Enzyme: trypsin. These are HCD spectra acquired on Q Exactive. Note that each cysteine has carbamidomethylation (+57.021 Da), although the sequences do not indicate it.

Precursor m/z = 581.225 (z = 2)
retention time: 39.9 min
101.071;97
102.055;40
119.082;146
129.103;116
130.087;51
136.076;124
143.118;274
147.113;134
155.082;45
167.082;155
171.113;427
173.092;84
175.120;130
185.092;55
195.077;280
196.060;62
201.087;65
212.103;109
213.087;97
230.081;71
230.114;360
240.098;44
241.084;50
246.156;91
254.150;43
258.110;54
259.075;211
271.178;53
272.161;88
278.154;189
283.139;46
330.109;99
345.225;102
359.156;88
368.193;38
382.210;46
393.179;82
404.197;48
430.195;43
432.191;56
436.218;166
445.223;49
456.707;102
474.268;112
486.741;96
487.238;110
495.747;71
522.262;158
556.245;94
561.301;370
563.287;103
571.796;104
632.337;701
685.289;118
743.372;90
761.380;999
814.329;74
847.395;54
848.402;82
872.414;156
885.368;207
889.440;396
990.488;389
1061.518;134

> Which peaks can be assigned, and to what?
102.055 [a1], 129.103 [y1-H2O], 130.087 [y1-NH3], 136.076 [immonium Y], 147.113 [y1], 213.087 [b2-CH4SO], 259.075 [b2-H2O], 278.154 [y2], 330.109 [b3-H2O], 393.179 [y3], 556.245 [y4], 685.289 [y5], 814.329 [y6], 885.368 [y7]

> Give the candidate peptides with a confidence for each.
1. EM(ox)AEEYDMK - 99%